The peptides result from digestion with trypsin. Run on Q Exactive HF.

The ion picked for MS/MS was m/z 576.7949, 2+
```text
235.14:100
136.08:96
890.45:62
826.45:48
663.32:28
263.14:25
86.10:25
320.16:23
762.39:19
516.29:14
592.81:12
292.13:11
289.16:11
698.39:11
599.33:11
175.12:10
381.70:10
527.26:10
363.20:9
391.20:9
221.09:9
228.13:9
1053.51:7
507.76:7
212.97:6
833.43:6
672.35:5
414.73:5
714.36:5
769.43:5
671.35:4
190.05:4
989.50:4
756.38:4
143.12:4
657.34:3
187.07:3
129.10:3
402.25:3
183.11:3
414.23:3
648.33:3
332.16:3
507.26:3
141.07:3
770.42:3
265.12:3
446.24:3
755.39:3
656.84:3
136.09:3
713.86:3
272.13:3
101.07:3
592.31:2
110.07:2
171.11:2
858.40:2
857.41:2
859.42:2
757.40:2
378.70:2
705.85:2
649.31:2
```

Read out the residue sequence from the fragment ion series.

The precursor appears at m/z 576.7949 with charge 2+; its neutral mass is 1151.575 Da.

The y ions, taken from the C-terminus, build up from water plus a proton (19.018):
y1 175.12: +156.10 = R
y2 289.16: +114.04 = N
y3 402.25: +113.09 = L/I
y4 516.29: +114.04 = N
y5 663.32: +147.03 = M(+15.99)
y6 762.39: +99.07 = V
y7 833.43: +71.04 = A
y8 890.45: +57.02 = G
y9 1053.51: +163.06 = Y
Delta mass, final y ion to intact peptide (MH+): 99.07 = V

b series, read from the N-terminus, beginning at a proton (1.007):
b2 263.14: +262.13 = a gap that may be V + Y (this step gives no order)
b3 320.16: +57.02 = G
b4 391.20: +71.04 = A

Record: peptide VYGAVM[Oxidation]NINR, matched; mass 1151.576 Da, calculated. The masses do not tell L from I, so that choice is not read from the ladders.

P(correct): 99%
Labelled peaks: 86.10 -> L/I immonium, 136.08 -> Y immonium, 143.12 -> int. AV-CO, 171.11 -> int. AV, 175.12 -> y1, 221.09 -> int. YG, 228.13 -> int. NI, 235.14 -> a2, 263.14 -> b2, 272.13 -> y2-NH3, 289.16 -> y2, 292.13 -> int. YGA, 320.16 -> b3, 332.16 -> y5++, 363.20 -> a4, 381.70 -> y6++, 391.20 -> b4, 402.25 -> y3, 516.29 -> y4, 527.26 -> y9++, 599.33 -> y5-CH4SO, 663.32 -> y5, 698.39 -> y6-CH4SO, 762.39 -> y6, 769.43 -> y7-CH4SO, 826.45 -> y8-CH4SO, 833.43 -> y7, 890.45 -> y8, 1053.51 -> y9